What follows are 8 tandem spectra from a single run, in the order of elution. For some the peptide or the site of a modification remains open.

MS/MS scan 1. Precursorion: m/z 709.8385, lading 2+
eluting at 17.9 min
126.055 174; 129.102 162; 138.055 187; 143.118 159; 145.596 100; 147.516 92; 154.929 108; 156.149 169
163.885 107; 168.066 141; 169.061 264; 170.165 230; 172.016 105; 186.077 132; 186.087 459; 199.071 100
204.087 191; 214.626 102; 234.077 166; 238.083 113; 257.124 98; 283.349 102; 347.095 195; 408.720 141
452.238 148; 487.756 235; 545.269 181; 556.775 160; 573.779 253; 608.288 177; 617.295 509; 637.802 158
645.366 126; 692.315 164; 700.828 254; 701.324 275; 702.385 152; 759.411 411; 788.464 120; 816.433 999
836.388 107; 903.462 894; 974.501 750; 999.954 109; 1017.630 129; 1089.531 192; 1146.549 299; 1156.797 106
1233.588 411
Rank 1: GQSGDASGGAGGKGAGGK (90%)
Modifications: none
Theoretical neutral mass: 1417.6546 Da
Peaks accounted for:
m/z 129.102: y1-H2O
m/z 169.061: b2-NH3
m/z 186.087: b2
m/z 408.720: y11++
m/z 452.238: y12++
m/z 487.756: y13++
m/z 545.269: y14++
m/z 573.779: y15++
m/z 608.288: y16-H2O++
m/z 617.295: y16++
m/z 700.828: precursor-H2O++
m/z 701.324: precursor-NH3++
m/z 702.385: y9
m/z 759.411: y10
m/z 816.433: y11
m/z 903.462: y12
m/z 974.501: y13
m/z 1089.531: y14
m/z 1146.549: y15
m/z 1233.588: y16

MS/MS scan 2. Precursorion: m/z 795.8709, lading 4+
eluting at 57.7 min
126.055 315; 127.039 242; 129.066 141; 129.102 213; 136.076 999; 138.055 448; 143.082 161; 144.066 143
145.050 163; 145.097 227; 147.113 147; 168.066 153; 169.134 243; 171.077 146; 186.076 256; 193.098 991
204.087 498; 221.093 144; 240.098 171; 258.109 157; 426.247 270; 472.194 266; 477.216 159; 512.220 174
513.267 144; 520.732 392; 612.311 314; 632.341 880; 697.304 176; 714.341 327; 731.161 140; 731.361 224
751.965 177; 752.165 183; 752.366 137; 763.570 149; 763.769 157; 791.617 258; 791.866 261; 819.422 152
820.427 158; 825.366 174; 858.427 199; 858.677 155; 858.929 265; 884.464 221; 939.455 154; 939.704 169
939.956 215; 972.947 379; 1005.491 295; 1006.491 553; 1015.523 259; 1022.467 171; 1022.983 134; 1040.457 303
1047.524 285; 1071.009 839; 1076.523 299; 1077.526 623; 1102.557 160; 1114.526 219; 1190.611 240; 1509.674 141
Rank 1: GYHNPQQQSPVYDNNAQHSPSAQPPYQK (90%)
Modifications: none
Theoretical neutral mass: 3179.4445 Da
Peaks accounted for:
m/z 129.102: y1-H2O
m/z 136.076: immonium Y
m/z 147.113: y1
m/z 193.098: a2
m/z 221.093: b2
m/z 472.194: b4
m/z 477.216: b8++
m/z 512.220: b9-NH3++
m/z 520.732: b9++
m/z 632.341: y5
m/z 697.304: b6
m/z 714.341: y19+++
m/z 791.617: precursor-NH3++++
m/z 791.866: precursor-NH3++++ isotope
m/z 825.366: b7
m/z 972.947: y17++
m/z 1015.523: y9
m/z 1040.457: b9
m/z 1071.009: y19++
m/z 1102.557: y10
m/z 1114.526: y20++

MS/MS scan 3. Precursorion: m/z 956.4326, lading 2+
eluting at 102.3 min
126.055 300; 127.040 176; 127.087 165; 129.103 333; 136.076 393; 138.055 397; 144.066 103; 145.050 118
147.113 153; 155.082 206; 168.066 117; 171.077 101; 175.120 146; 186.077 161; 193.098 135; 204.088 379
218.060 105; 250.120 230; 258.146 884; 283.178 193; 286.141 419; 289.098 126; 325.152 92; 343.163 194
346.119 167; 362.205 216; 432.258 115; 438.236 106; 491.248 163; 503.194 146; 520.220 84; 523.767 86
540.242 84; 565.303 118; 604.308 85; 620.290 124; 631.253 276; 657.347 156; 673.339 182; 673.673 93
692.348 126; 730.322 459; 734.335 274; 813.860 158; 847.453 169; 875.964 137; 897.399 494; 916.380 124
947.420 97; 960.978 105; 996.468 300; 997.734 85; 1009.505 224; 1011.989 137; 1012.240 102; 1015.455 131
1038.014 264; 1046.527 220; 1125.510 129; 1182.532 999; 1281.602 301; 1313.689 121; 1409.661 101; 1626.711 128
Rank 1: (cam)-DLGC(cam)QVGEVYNEESQK (60%); alternatively D(cam)LGC(cam)QVGEVYNEESQK (5%)
The doubt is over which residue is modified.
Peaks accounted for, taking the likeliest candidate:
m/z 129.103: y1-H2O
m/z 136.076: immonium Y
m/z 147.113: y1
m/z 218.060: int. GC(cam)
m/z 258.146: a2
m/z 286.141: b2
m/z 289.098: int. C(cam)Q
m/z 325.152: b3-H2O
m/z 343.163: b3
m/z 346.119: int. GC(cam)Q
m/z 362.205: y3
m/z 491.248: y4
m/z 503.194: b4
m/z 620.290: y5
m/z 631.253: b5
m/z 730.322: b6
m/z 734.335: y6
m/z 813.860: y14++
m/z 897.399: y7
m/z 916.380: b8
m/z 947.420: precursor-H2O++
m/z 996.468: y8
m/z 1015.455: b9
m/z 1125.510: y9
m/z 1182.532: y10
m/z 1281.602: y11
m/z 1409.661: y12
m/z 1626.711: y14

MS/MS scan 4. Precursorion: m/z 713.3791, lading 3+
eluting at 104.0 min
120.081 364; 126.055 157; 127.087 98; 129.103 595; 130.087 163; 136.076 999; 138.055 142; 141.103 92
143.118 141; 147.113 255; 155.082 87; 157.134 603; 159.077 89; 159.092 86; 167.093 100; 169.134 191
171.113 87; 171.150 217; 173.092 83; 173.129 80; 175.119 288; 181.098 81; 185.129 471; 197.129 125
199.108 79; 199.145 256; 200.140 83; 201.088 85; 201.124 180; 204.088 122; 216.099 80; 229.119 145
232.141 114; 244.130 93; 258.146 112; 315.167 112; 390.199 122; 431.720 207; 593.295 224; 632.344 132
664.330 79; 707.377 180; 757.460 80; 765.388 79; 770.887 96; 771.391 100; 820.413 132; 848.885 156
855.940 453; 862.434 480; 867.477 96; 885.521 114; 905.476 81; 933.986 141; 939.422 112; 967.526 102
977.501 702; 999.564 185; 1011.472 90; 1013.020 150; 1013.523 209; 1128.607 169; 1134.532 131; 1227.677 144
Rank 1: LASGVAVLH(cam)VGGSSEVEVNEK (65%)
Peaks accounted for:
m/z 129.103: y1-H2O
m/z 130.087: y1-NH3
m/z 147.113: y1
m/z 157.134: a2
m/z 185.129: b2
m/z 216.099: int. ASG
m/z 244.130: int. SGV
m/z 258.146: y2-H2O
m/z 315.167: int. ASGV
m/z 390.199: y3
m/z 707.377: precursor-H2O+++
m/z 770.887: y14++
m/z 771.391: y14++ isotope
m/z 820.413: y15++
m/z 855.940: y16++
m/z 905.476: y17++
m/z 933.986: y18++
m/z 977.501: y19++
m/z 1013.020: y20++
m/z 1013.523: y20++ isotope
m/z 1134.532: y11

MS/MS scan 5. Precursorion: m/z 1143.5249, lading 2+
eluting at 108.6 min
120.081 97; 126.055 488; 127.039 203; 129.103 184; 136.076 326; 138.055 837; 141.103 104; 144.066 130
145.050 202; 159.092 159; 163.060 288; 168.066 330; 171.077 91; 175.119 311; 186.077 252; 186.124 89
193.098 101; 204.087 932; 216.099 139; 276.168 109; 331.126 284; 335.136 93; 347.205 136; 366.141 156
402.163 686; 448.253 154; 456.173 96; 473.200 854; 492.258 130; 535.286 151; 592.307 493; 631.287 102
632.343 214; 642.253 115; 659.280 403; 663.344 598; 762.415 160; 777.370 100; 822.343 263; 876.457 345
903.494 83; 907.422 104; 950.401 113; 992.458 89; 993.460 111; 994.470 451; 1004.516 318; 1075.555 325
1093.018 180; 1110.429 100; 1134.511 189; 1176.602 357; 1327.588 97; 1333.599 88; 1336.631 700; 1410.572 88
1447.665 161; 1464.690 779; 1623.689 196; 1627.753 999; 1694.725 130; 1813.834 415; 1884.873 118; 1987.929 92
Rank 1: (cam)-ASDAAWYQC(cam)TAQNVAGSTATR (55%)
Peaks accounted for:
m/z 136.076: immonium Y
m/z 159.092: immonium W
m/z 175.119: y1
m/z 216.099: b2
m/z 276.168: y2
m/z 331.126: b3
m/z 347.205: y3
m/z 402.163: b4
m/z 448.253: y4
m/z 473.200: b5
m/z 535.286: y5
m/z 592.307: y6
m/z 631.287: a6
m/z 659.280: b6
m/z 663.344: y7
m/z 762.415: y8
m/z 822.343: b7
m/z 876.457: y9
m/z 907.422: y16++
m/z 950.401: b8
m/z 1004.516: y10
m/z 1075.555: y11
m/z 1110.429: b9
m/z 1134.511: precursor-H2O++
m/z 1176.602: y12
m/z 1336.631: y13
m/z 1410.572: b12
m/z 1447.665: y14-NH3
m/z 1464.690: y14
m/z 1623.689: b14
m/z 1627.753: y15
m/z 1694.725: b15
m/z 1813.834: y16
m/z 1884.873: y17

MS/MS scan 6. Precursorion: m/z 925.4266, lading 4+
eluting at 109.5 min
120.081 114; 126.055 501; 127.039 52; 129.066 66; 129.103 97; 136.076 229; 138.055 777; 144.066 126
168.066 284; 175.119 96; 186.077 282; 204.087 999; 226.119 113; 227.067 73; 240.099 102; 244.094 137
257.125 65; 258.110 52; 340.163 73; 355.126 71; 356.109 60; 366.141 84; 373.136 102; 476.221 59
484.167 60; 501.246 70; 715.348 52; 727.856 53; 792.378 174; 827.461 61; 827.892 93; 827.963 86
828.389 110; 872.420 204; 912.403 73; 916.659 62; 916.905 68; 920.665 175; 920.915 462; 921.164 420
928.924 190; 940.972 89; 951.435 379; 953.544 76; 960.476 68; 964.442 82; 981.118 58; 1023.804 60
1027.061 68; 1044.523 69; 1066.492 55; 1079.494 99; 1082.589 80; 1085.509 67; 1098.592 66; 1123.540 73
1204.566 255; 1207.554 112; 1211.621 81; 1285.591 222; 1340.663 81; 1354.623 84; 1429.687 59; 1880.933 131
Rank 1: QDEQQQDYTQQHQLAPQNYFQQPTHDYYR as its M+1 isotope (70%); alternatively QDEQQQDYTQQHQ(deam)LAPQNYFQQPTHDYYR (10%)
A deamidated peptide is hard to tell from a heavier isotope of the unmodified one.
Peaks accounted for, taking the likeliest candidate:
m/z 120.081: immonium F
m/z 136.076: immonium Y
m/z 175.119: y1
m/z 227.067: b2-NH3
m/z 244.094: b2
m/z 340.163: int. PQN
m/z 355.126: b3-H2O
m/z 356.109: b3-NH3
m/z 373.136: b3
m/z 476.221: y7++
m/z 484.167: b4-NH3
m/z 501.246: y3
m/z 912.403: b15-H2O++
m/z 920.665: precursor-H2O++++
m/z 920.915: precursor-NH3++++
m/z 921.164: precursor-NH3++++ isotope
m/z 928.924: y14++
m/z 951.435: y7
m/z 964.442: y15++
m/z 981.118: y23+++
m/z 1023.804: y24+++
m/z 1066.492: y25+++
m/z 1079.494: y8
m/z 1207.554: y9
m/z 1354.623: y10

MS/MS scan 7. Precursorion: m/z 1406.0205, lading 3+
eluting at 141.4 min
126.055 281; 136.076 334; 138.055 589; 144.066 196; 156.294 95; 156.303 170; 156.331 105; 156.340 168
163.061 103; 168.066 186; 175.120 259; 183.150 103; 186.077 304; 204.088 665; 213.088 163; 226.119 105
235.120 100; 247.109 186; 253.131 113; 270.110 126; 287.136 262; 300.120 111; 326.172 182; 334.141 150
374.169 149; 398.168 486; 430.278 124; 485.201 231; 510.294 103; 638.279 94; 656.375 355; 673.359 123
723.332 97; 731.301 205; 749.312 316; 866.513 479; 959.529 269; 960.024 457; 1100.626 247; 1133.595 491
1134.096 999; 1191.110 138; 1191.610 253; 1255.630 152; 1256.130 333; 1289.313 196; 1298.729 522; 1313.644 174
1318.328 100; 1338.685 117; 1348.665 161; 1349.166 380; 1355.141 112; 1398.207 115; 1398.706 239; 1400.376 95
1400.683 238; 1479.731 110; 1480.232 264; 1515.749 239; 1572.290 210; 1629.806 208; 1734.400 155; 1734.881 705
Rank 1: YTSPDGQPIDLAYVADEN(deam)GYQPQGSHLPTPHPIPEAIAR (90%)
Modifications: deamidation on N18
Theoretical neutral mass: 4215.0185 Da
Peaks accounted for:
m/z 136.076: immonium Y
m/z 175.120: y1
m/z 247.109: b2-H2O
m/z 270.110: int. PDG
m/z 300.120: int. SPD
m/z 326.172: int. PID
m/z 334.141: b3-H2O
m/z 398.168: int. PDGQ
m/z 430.278: y4
m/z 510.294: int. PIDLA
m/z 656.375: y6
m/z 673.359: int. PIDLAY
m/z 731.301: b7-H2O
m/z 749.312: b7
m/z 866.513: y8
m/z 959.529: y18++
m/z 960.024: y18++ isotope
m/z 1100.626: y10
m/z 1133.595: y21++
m/z 1134.096: y21++ isotope
m/z 1191.110: y22++
m/z 1191.610: y22++ isotope
m/z 1255.630: y23++
m/z 1256.130: y23++ isotope
m/z 1298.729: y12
m/z 1348.665: y25++
m/z 1349.166: y25++ isotope
m/z 1398.207: y26++
m/z 1398.706: y26++ isotope
m/z 1479.731: y27++
m/z 1480.232: y27++ isotope

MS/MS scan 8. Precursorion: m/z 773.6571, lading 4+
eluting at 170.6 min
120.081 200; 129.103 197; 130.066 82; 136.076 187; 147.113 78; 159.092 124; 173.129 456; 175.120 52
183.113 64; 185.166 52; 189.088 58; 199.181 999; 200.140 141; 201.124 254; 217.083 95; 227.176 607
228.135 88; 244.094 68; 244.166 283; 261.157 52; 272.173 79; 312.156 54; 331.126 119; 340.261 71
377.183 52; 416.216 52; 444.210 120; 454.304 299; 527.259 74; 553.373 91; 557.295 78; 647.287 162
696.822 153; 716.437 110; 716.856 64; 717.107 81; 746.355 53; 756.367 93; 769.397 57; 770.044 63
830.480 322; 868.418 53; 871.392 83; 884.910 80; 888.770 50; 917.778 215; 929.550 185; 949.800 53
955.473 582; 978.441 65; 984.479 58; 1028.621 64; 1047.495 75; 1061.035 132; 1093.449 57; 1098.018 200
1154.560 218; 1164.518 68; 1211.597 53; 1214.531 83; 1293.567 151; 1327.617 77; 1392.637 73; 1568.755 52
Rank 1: IILSENIITSETHAAGILDDLDTQHENK as its M+1 isotope (90%); alternatively IILSEN(deam)IITSETHAAGILDDLDTQHENK (10%)
A deamidated peptide is hard to tell from a heavier isotope of the unmodified one.
Modifications: none
Theoretical neutral mass: 3089.5517 Da
Protein: Titin-like protein (Bmtitin1, Q8T102)
Peaks accounted for, taking the likeliest candidate:
m/z 129.103: y1-H2O
m/z 147.113: y1
m/z 173.129: int. LS-CO
m/z 183.113: int. LS-H2O
m/z 189.088: int. TS
m/z 199.181: a2
m/z 200.140: int. NI-CO
m/z 201.124: int. LS
m/z 217.083: int. SE
m/z 227.176: b2
m/z 228.135: int. NI
m/z 244.094: int. EN
m/z 261.157: y2
m/z 331.126: int. SEN
m/z 340.261: b3
m/z 444.210: int. LSEN
m/z 527.259: y4
m/z 716.856: y26++++
m/z 717.107: y26++++ isotope
m/z 756.367: y6
m/z 770.044: y21+++
m/z 871.392: y7
m/z 888.770: y24+++
m/z 917.778: y25+++
m/z 955.473: y26+++
m/z 984.479: y8
m/z 1047.495: y19++
m/z 1098.018: y20++
m/z 1154.560: y21++
m/z 1214.531: y10
m/z 1327.617: y11
m/z 1568.755: y14

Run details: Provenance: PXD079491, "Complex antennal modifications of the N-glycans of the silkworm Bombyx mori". The sample material stems from Bombyx mori. The study characterises the N-glycome and N-glycoproteome of the silkworm Bombyx mori larvae and pupae, including virus-susceptible and virus-resistant strains, and finds glucuronylated and phosphorylcholine-modified glycans. The deposited run is a HILIC-enriched tryptic glycopeptide sample used to identify which proteins carry these glycans. Silkworm proteins, HILIC-enriched and trypsin-digested in solution (or gel bands in-gel digested), run on an Ultimate 3000 nano-HPLC with PepMap precolumn and a Q Exactive HF by LC-MS/MS. Recorded for this sample: extract: HILIC glycopeptide enrichment, trypsin in-solution digest. Protease used: trypsin. Mass spectrometer: Q Exactive HF. Fragmentation method: HCD.